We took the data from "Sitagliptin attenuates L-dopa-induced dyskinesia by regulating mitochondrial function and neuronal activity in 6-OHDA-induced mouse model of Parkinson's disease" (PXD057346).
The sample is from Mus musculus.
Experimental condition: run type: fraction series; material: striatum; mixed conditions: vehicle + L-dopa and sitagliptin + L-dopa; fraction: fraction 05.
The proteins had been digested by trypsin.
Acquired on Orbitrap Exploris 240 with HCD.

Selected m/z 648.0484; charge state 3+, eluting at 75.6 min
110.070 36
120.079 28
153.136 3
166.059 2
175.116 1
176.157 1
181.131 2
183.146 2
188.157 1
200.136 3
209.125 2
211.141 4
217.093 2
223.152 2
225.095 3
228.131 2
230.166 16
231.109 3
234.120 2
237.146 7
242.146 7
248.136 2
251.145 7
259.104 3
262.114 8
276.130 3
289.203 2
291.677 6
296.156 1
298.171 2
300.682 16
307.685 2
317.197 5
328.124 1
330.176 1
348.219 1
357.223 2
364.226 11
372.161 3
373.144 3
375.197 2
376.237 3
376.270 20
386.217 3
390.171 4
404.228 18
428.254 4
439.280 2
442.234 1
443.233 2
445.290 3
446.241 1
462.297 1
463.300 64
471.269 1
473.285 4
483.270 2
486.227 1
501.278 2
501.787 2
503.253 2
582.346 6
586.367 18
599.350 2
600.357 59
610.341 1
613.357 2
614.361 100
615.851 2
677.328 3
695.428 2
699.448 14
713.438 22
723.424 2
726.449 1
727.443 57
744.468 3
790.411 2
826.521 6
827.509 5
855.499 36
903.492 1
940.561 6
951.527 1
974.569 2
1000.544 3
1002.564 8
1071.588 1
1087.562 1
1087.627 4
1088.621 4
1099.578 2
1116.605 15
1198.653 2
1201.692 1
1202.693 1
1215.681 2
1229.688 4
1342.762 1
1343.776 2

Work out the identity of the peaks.
- b4+, 614.361
- y2+, 463.300
- y3+, 600.357
- b5+, 727.443
- b6+, 855.499
- imm H, 110.070
- imm F, 120.079
- y4+, 713.438
- y1+, 376.270
- b2+, 404.228
- a4+, 586.367
- intact tag, 230.166
- y3++, 300.682
- b8+, 1116.605
- a5+, 699.448
- int. LLH, 364.226
- int. FN, 262.114
- b7+, 1002.564
- int. LH, 251.145
- int. IQ, 242.146
- y6+, 940.561
- y3-H2O+, 582.346
- y3-H2O++, 291.677
- y5+, 826.521
- a6+, 827.509
- b1+, 317.197
- y7+ iso1, 1088.621
- b9+, 1229.688
- int. QFN, 390.171
- int. PL, 211.141
- a3+, 473.285
- y7+, 1087.627
- a2+, 376.237
- int. NL-CO, 200.136
- y2-H2O+, 445.290
- int. HS, 225.095
- int. QF, 276.130
- b2-H2O+, 386.217
- int. FN-CO, 234.120
- b3+, 501.278
- int. QF-CO, 248.136
- b8-NH3+, 1099.578
- a7+, 974.569
- int. FNL, 375.197
- int. PL-CO, 183.146
- y4-H2O+, 695.428
- int. IQFN, 503.253
- y8-NH3+, 1198.653
- int. LH-CO, 223.152
- y4++, 357.223
- int. NL, 228.131
- b10+ iso1, 1343.776
- a1+, 289.203
- b3-H2O+, 483.270
- y8+, 1215.681
- int. SPL, 298.171
- a9+ iso1, 1202.693
- a9+, 1201.692
- b10+, 1342.762
- y4-H2O++, 348.219

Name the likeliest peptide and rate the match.
(tmt)-SSPLIQFNLLHSK(tmt)
Certainty: 99%

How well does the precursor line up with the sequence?
That is an error of -11.3 ppm, since the calculated m/z is 648.0557.

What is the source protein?
AP-2 complex subunit alpha-2 (Ap2a2, P17427), residues 516 to 528.

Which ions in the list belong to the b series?
b1, b2, b3, b4, b5, b6, b7, b8, b9 and b10.

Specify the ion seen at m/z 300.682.
m/z 300.682 is labelled y3++, which refers to the last 3 residues (HSK), charge 2+.